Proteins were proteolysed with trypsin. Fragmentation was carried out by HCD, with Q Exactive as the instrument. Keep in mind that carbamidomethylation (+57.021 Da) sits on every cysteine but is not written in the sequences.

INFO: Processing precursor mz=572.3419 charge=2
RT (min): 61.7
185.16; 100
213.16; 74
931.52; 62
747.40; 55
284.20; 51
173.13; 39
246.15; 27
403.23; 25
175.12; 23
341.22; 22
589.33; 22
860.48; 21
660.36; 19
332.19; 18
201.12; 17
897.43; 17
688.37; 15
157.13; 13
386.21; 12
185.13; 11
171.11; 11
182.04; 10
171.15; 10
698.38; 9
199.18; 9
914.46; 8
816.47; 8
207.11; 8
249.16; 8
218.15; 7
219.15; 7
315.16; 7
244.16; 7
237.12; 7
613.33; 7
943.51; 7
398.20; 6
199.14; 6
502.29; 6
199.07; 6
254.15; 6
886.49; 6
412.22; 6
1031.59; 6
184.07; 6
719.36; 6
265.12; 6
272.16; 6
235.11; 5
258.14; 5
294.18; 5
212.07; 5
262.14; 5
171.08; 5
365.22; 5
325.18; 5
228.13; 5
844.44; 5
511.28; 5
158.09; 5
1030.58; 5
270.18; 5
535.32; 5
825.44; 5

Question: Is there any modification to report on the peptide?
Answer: No modification to report.

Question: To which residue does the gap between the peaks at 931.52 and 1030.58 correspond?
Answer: A residue mass of 99.07, that of valine (V), matches the observed gap of 99.06.

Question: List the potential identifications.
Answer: IVALSASVANAK [very high]

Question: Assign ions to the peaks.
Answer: 157.13 int. AL-CO; 171.11 int. VA; 185.13 int. AL; 185.16 a2; 201.12 y2-NH3; 213.16 b2; 218.15 y2; 258.14 int. ASV; 284.20 b3; 315.16 y3-NH3; 332.19 y3; 403.23 y4; 502.29 y5; 589.33 y6; 660.36 y7; 747.40 y8; 860.48 y9; 931.52 y10; 1030.58 y11; 1031.59 y11 isotope

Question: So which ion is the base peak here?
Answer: m/z 185.16 corresponds to a2, i.e. the first 2 residues (IV), charge 1+, minus CO.

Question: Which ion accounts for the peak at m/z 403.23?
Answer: The ion y4 accounts for m/z 403.23: the last 4 residues (ANAK), charge 1+.